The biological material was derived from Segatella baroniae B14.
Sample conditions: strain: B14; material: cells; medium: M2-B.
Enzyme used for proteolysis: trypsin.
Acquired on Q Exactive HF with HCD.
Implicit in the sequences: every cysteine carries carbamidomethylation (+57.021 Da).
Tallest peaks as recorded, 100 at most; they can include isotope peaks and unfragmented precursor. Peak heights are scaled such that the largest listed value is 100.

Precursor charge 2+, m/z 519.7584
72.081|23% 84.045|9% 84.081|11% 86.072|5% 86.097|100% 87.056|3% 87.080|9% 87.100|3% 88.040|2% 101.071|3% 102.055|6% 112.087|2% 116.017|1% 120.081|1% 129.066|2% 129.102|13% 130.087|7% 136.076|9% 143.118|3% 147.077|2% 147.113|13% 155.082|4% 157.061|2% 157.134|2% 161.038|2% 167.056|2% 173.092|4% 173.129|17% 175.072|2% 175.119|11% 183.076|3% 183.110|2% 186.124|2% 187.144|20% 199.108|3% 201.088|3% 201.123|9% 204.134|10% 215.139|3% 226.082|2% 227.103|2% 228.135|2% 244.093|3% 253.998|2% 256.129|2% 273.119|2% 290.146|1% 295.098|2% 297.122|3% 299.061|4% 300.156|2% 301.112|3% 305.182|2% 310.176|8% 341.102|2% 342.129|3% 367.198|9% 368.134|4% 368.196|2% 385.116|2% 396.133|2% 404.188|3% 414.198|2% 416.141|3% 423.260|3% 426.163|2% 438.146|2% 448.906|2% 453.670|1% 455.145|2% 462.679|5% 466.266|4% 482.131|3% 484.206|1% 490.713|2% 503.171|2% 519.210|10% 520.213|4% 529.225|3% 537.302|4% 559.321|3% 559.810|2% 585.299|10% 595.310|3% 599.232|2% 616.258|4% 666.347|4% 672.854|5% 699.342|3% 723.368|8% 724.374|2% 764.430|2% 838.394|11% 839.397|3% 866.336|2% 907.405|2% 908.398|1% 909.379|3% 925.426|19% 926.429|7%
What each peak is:
| m/z | ion |
|---|---|
| 84.05 | imm(E-H2O) |
| 84.08 | imm(K-NH3) |
| 86.10 | imm(L/I) |
| 87.06 | imm(N) |
| 87.10 | imm(L/I)+i |
| 88.04 | imm(D) |
| 102.06 | imm(E) |
| 129.10 | y1-H2O |
| 130.09 | y1-NH3 |
| 136.08 | imm(Y) |
| 147.11 | y1 |
| 173.13 | a2 |
| 183.11 | b2-H2O |
| 201.12 | b2 |
| 226.08 | internal EN-H2O |
| 228.14 | internal NL |
| 244.09 | internal EN |
| 301.11 | internal GEN |
| 310.18 | y2 |
| 414.20 | internal GENL |
| 416.14 | internal DGEN |
| 423.26 | y3 |
| 484.21 | b5-H2O |
| 537.30 | y4 |
| 599.23 | b6-NH3 |
| 616.26 | b6 |
| 666.35 | y5 |
| 723.37 | y6 |
| 724.37 | y6+i |
| 838.39 | y7 |
| 839.40 | y7+i |
| 925.43 | y8 |
| 926.43 | y8+i |
Best match: ISDGENLYK
Match probability: 99%
Elemental formula: C45H71N11O17
Calculated monoisotopic mass: 1037.5029 Da
Precursor error: -0.7 ppm
Backbone bonds with an ion: 8 of 8
Organism: Segatella baroniae
Measured neutral mass: 1037.502 Da